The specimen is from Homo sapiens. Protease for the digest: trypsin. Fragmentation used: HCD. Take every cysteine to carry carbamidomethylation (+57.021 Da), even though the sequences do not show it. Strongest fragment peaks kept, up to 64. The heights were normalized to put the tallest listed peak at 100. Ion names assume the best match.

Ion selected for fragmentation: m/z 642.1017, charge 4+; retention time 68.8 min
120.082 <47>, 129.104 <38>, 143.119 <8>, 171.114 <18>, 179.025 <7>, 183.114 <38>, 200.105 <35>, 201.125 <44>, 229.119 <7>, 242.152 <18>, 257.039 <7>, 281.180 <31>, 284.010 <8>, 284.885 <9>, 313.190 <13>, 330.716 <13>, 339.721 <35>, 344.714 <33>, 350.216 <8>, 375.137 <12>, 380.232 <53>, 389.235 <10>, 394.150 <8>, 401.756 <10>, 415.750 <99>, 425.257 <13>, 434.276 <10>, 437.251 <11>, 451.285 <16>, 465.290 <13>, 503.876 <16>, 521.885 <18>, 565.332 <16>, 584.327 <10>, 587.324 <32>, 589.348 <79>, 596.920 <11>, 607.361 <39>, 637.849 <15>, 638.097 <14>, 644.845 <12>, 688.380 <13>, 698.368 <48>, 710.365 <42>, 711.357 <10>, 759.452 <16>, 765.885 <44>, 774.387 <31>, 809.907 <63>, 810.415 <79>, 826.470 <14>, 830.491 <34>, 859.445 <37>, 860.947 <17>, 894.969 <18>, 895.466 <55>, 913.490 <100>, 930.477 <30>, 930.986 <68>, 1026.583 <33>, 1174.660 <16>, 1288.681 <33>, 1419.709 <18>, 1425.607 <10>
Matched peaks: [(437.251, "y3+"), (584.327, "y4+"), (698.368, "y5+"), (826.470, "y6+"), (913.490, "y7+"), (1026.583, "y8+"), (587.324, "y9++"), (1288.681, "y10+"), (644.845, "y10++"), (1419.709, "y11+"), (710.365, "y11++"), (774.387, "y12++"), (809.907, "y13++"), (859.445, "y14++"), (894.969, "y15++"), (930.477, "y16++"), (229.119, "b2+"), (607.361, "b5+"), (389.235, "b7++"), (895.466, "y7-H2O+"), (765.885, "y12-NH3++"), (589.348, "b5-H2O+"), (344.714, "b6-H2O++"), (759.452, "b7-H2O+"), (380.232, "b7-H2O++"), (830.491, "b8-H2O+"), (415.750, "b8-H2O++"), (465.290, "b9-H2O++"), (565.332, "b11-NH3++"), (201.125, "a2+"), (637.849, "p-NH3++++"), (143.119, "int. VA-CO"), (171.114, "int. VA"), (200.105, "int. AQ"), (242.152, "int. VAA"), (313.190, "int. AAVA"), (375.137, "int. QMD"), (120.082, "F immonium"), (638.097, "p-NH3++++ isotope"), (810.415, "y13++ isotope")]
Possible peptides:
1. EVKIHVAAVAQMDFISKNFVYR: 0.99
Molecular formula: C118H185N31O31S
Intensity explained: 76%
Cleavages seen: 16 of 21
Protein: tRNA wybutosine-synthesizing protein 5 (TYW5, A2RUC4)
Location: 57-78
Protein's organism: Homo sapiens